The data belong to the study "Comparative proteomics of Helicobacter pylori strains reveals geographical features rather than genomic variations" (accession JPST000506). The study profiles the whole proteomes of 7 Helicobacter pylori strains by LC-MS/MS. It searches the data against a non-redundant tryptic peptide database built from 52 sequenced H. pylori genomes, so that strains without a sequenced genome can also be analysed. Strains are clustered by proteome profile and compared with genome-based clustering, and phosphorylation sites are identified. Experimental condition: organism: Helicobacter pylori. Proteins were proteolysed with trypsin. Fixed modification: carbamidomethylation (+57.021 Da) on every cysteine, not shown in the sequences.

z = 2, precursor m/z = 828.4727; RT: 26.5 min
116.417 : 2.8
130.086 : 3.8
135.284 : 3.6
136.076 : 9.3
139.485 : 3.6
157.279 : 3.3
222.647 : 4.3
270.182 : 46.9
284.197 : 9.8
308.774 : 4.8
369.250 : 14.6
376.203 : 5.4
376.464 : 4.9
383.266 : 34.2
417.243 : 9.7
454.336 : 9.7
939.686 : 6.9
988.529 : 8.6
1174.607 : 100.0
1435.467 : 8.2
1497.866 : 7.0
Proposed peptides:
#1 VGILVWDLITEVNGK (prob. 0.90)
PTMs: none; Mass error: +0.9 ppm; Bonds covered: 5 of 14; Protein's organism: Helicobacter pylori; Neutral mass: 1654.931 Da; Stretches of unproven order: V1-I3, D7-E11, V12-K15
Peaks accounted for:
130.086,y1-NH3+
270.182,b3+
284.197,GIL internal
383.266,b4+
417.243,y4+
988.529,y9+
1174.607,y10+